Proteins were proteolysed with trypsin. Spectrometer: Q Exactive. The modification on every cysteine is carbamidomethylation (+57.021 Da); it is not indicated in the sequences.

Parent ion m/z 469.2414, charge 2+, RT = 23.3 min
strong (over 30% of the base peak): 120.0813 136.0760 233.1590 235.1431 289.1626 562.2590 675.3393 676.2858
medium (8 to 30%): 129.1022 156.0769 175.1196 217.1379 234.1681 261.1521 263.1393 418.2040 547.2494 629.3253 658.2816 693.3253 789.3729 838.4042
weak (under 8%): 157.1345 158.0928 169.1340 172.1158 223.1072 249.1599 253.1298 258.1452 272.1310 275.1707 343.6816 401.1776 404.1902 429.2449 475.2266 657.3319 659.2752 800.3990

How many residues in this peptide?
8 residues.

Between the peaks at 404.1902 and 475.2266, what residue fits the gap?
Observed 71.0364, residue mass 71.0371, matched to alanine (A).

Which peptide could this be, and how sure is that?
  VYLSADNR: very strong

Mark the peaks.
136.0760 = Imm-Y | 158.0928 = y1-NH3 | 175.1196 = y1 | 235.1431 = a2 | 263.1393 = b2 | 289.1626 = y2 | 404.1902 = y3 | 475.2266 = y4 | 562.2590 = y5 | 657.3319 = y6-H2O | 675.3393 = y6 | 838.4042 = y7
Probable co-eluting peptide: FLEENER [z=2] - 418.2040 = y3 | 547.2494 = y4 | 676.2858 = y5 | 789.3729 = y6